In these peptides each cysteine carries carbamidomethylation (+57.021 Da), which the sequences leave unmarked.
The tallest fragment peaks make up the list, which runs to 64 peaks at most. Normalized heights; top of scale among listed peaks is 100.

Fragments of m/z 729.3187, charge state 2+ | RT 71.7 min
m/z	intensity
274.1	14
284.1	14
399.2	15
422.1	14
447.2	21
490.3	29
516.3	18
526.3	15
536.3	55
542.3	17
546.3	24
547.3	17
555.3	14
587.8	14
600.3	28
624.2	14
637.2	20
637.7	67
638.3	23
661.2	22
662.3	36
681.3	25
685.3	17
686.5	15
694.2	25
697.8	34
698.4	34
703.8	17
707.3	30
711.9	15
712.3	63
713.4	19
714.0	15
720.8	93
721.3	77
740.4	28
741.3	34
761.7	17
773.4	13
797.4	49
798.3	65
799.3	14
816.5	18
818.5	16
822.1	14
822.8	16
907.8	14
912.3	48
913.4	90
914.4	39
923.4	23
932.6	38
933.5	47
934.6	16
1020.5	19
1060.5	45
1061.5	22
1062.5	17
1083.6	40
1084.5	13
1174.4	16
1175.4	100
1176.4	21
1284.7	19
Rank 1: ALVDFDGGM[Oxidation]DM[Oxidation]VR, probability 99%
PTMs: oxidation on M9 and oxidation on M11; Molecular formula: C60H96N16O22S2; Bonds covered: 9 of 12; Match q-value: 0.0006; From protein: Zeta-carotene desaturase, chloroplastic/chromoplastic (AB1Y20_017035, A0AB34IC97); Position in protein: 208-220; Precursor neutral mass: 1456.623 Da; Stretches of unproven order: G8-M9, D10-M11, V12-R13
Ion assignments:
274.1	14	y2
284.1	14	b3
399.2	15	b4
422.1	14	unassigned
447.2	21	unassigned
490.3	29	unassigned
516.3	18	unassigned
526.3	15	unassigned
536.3	55	y4
542.3	17	unassigned
546.3	24	b5
547.3	17	unassigned
555.3	14	unassigned
587.8	14	y10^2
600.3	28	unassigned
624.2	14	unassigned
637.2	20	unassigned
637.7	67	y11^2
638.3	23	unassigned
661.2	22	b6
662.3	36	unassigned
681.3	25	unassigned
685.3	17	unassigned
686.5	15	unassigned
694.2	25	y12^2
697.8	34	unassigned
698.4	34	unassigned
703.8	17	unassigned
707.3	30	unassigned
711.9	15	unassigned
712.3	63	unassigned
713.4	19	unassigned
714.0	15	unassigned
720.8	93	parent-H2O^2
721.3	77	unassigned
740.4	28	y6
741.3	34	unassigned
761.7	17	unassigned
773.4	13	unassigned
797.4	49	y7
798.3	65	unassigned
799.3	14	unassigned
816.5	18	unassigned
818.5	16	unassigned
822.1	14	unassigned
822.8	16	unassigned
907.8	14	unassigned
912.3	48	y8
913.4	90	unassigned
914.4	39	unassigned
923.4	23	unassigned
932.6	38	unassigned
933.5	47	unassigned
934.6	16	unassigned
1020.5	19	unassigned
1060.5	45	unassigned
1061.5	22	unassigned
1062.5	17	unassigned
1083.6	40	unassigned
1084.5	13	unassigned
1174.4	16	y10
1175.4	100	unassigned
1176.4	21	unassigned
1284.7	19	unassigned

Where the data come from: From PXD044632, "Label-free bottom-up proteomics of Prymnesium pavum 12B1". The sample was taken from Prymnesium parvum. Digestion of the proteins employed trypsin. Spectra from Orbitrap Fusion, fragmentation method CID. Low-resolution MS/MS; allow 0.5 m/z on fragment masses.